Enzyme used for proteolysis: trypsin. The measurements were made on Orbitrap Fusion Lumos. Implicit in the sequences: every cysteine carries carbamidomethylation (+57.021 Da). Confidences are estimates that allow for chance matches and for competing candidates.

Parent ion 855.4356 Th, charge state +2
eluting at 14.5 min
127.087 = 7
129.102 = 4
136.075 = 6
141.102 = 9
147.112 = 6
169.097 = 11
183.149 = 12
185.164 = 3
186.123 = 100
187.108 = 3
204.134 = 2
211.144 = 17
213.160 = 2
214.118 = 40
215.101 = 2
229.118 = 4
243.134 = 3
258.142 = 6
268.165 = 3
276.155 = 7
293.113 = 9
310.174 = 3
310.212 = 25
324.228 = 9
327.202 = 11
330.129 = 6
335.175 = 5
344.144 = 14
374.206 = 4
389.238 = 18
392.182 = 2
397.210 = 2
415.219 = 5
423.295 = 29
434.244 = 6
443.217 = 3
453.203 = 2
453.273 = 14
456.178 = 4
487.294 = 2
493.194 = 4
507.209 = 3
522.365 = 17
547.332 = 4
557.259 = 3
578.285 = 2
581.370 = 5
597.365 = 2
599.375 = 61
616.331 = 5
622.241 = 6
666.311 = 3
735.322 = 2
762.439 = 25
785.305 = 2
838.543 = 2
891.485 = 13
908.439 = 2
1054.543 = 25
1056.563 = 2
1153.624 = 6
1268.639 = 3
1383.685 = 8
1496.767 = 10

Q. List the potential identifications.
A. NVLDDVYEYPILEK
Confidence in the match: 99%

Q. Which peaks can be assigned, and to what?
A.
- 129.102: y(1)-H2O
- 136.075: imm. Y
- 147.112: y(1)
- 183.149: internal PI-CO
- 185.164: internal VL-CO
- 186.123: a(2)
- 187.108: internal DV-CO
- 211.144: internal PI
- 213.160: internal VL
- 214.118: b(2)
- 215.101: internal DV
- 229.118: internal LD
- 243.134: internal LE
- 258.142: y(2)-H2O
- 276.155: y(2)
- 293.113: internal YE
- 310.174: b(3)-NH3
- 324.228: internal PIL
- 327.202: b(3)
- 330.129: internal DDV
- 344.144: internal LDD
- 374.206: internal YPI
- 389.238: y(3)
- 392.182: internal VYE
- 453.273: internal PILE
- 456.178: internal YEY
- 487.294: internal YPIL
- 493.194: internal DDVY
- 507.209: internal DVYE
- 557.259: b(5)
- 581.370: y(5)-H2O
- 599.375: y(5)
- 762.439: y(6)
- 891.485: y(7)
- 1054.543: y(8)
- 1153.624: y(9)
- 1268.639: y(10)

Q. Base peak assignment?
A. The signal at m/z 186.123 corresponds to a(2), namely the first 2 residues (NV), charge 1+, minus CO.

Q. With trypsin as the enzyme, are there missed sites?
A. Missed cleavages: none.